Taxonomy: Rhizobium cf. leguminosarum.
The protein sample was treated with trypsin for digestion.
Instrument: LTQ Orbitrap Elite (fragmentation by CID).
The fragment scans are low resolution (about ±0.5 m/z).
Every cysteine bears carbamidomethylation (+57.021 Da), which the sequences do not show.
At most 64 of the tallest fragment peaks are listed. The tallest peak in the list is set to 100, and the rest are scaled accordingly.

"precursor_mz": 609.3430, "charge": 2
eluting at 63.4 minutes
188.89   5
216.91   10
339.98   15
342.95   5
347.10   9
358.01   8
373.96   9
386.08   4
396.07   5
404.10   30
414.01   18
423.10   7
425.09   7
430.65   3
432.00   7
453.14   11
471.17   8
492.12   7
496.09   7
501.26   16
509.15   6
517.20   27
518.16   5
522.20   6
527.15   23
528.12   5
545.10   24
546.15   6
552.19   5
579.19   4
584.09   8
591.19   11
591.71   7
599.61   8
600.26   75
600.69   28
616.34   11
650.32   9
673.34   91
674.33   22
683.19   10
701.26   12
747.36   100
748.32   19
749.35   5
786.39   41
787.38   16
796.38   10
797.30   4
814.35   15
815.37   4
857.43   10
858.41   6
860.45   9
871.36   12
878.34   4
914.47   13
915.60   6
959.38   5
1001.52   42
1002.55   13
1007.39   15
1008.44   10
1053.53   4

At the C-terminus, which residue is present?
It is lysine (K).

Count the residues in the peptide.
Number of residues: 13.

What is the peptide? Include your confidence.
SESGALGVLGSIK
Confidence: very likely

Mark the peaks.
mz,ion
216.91,b2
342.95,b4-H2O
347.10,y3
386.08,y4-H2O
404.10,y4 or a5
414.01,b5-H2O
432.00,b5
501.26,y11^2
517.20,y5
518.16,y5 M+1
527.15,b6-H2O
528.12,b6-H2O M+1
545.10,b6
546.15,b6 M+1
584.09,b7-H2O
600.26,prec-H2O^2
616.34,y6
673.34,y7
674.33,y7 M+1
683.19,b8-H2O
701.26,b8
786.39,y8
787.38,y8 M+1
796.38,b9-H2O
797.30,b9-H2O M+1
814.35,b9
815.37,b9 M+1
857.43,y9
858.41,y9 M+1
871.36,b10
914.47,y10
915.60,y10 M+1
1001.52,y11
1002.55,y11 M+1
1053.53,b12-H2O

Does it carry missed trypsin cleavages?
No missed cleavages.

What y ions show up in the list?
y3, y5, y6, y7, y8, y9, y10 and y11.

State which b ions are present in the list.
b2, b5, b6, b8, b9 and b10.